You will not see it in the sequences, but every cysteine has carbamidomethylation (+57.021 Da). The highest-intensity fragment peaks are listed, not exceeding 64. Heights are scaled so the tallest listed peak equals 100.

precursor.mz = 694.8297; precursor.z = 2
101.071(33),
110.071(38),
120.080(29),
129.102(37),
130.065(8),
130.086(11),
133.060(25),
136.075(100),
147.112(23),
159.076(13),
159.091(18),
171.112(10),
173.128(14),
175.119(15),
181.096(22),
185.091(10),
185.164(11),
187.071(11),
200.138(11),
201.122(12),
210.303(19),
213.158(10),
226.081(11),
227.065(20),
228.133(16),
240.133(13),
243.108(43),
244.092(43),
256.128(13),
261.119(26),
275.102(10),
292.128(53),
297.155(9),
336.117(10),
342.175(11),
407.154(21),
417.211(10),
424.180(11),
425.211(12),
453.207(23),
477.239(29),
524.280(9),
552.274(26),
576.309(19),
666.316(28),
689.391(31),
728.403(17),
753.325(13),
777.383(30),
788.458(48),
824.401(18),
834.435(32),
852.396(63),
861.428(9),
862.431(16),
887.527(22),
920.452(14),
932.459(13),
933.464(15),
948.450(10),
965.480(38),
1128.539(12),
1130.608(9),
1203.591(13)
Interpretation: VSEHVNWIYQN
Confidence: 0.99
Modifications: none | Monoisotopic mass: 1387.6521 Da | Precursor error: -5.2 ppm | Bond coverage: 7 of 10 | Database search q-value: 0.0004 | Observed mass: 1387.645 Da
Peak identities:
101.071(33) (immonium Q),
110.071(38) (immonium H),
120.080(29) (n/a),
129.102(37) (n/a),
130.065(8) (n/a),
130.086(11) (n/a),
133.060(25) (y1),
136.075(100) (immonium Y),
147.112(23) (n/a),
159.076(13) (n/a),
159.091(18) (immonium W),
171.112(10) (n/a),
173.128(14) (n/a),
175.119(15) (n/a),
181.096(22) (n/a),
185.091(10) (n/a),
185.164(11) (n/a),
187.071(11) (n/a),
200.138(11) (n/a),
201.122(12) (n/a),
210.303(19) (n/a),
213.158(10) (n/a),
226.081(11) (n/a),
227.065(20) (n/a),
228.133(16) (n/a),
240.133(13) (n/a),
243.108(43) (y2-H2O),
244.092(43) (y2-NH3),
256.128(13) (n/a),
261.119(26) (y2),
275.102(10) (n/a),
292.128(53) (n/a),
297.155(9) (n/a),
336.117(10) (n/a),
342.175(11) (n/a),
407.154(21) (y3-NH3),
417.211(10) (n/a),
424.180(11) (y3),
425.211(12) (a4),
453.207(23) (b4),
477.239(29) (n/a),
524.280(9) (a5),
552.274(26) (b5),
576.309(19) (n/a),
666.316(28) (b6),
689.391(31) (n/a),
728.403(17) (n/a),
753.325(13) (n/a),
777.383(30) (n/a),
788.458(48) (n/a),
824.401(18) (a7),
834.435(32) (n/a),
852.396(63) (b7),
861.428(9) (n/a),
862.431(16) (n/a),
887.527(22) (n/a),
920.452(14) (n/a),
932.459(13) (n/a),
933.464(15) (n/a),
948.450(10) (b8-NH3),
965.480(38) (b8),
1128.539(12) (b9),
1130.608(9) (n/a),
1203.591(13) (n/a)

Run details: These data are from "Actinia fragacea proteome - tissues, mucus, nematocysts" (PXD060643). In terms of species, the sample is from Actinia fragacea. Conditions of this sample: extract: SDT buffer protein extract, trypsin digest. Proteolytic enzyme: trypsin. The mass spectrometer used was Q Exactive HF, with HCD as the fragmentation method.